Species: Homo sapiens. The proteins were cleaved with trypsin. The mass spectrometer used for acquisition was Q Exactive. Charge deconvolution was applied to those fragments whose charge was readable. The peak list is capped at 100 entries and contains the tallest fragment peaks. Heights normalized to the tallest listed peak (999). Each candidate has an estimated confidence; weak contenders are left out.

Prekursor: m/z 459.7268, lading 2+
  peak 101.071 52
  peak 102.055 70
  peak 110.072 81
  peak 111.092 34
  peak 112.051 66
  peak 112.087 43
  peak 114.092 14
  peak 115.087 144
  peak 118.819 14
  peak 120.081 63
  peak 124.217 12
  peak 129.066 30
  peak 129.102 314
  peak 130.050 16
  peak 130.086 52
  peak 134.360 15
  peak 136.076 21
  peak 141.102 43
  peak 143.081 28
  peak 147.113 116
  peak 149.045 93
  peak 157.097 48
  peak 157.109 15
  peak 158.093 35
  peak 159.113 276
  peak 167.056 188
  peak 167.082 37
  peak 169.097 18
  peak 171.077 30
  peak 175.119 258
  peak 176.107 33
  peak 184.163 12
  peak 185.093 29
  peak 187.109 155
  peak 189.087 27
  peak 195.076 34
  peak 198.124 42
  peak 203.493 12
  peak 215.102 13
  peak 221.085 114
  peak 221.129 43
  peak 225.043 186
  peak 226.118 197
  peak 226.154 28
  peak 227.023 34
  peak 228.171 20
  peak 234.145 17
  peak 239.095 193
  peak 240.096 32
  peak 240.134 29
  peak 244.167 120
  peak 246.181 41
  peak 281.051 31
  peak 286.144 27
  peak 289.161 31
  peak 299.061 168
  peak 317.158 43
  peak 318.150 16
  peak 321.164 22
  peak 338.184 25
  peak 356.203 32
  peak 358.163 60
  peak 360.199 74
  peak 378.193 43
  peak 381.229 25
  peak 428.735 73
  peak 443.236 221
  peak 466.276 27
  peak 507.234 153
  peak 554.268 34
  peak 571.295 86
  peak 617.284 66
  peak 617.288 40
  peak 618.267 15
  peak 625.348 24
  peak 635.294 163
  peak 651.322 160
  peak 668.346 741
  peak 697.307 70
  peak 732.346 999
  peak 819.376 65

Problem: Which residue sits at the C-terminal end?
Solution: Arginine, i.e. R.

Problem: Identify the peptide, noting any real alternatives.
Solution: VSPQM[Oxidation]ANR (99%)

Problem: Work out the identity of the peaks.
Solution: {"101.071": "imm Q", "112.087": "imm R-NH3", "157.109": "y1-H2O", "158.093": "y1-NH3", "159.113": "a2", "169.097": "b2-H2O", "175.119": "y1", "187.109": "b2", "289.161": "y2", "318.150": "y5++", "358.163": "y6-NH3++", "360.199": "y3", "443.236": "y4-CH4SO", "507.234": "y4", "571.295": "y5-CH4SO", "618.267": "y5-NH3", "635.294": "y5", "668.346": "y6-CH4SO", "732.346": "y6", "819.376": "y7"}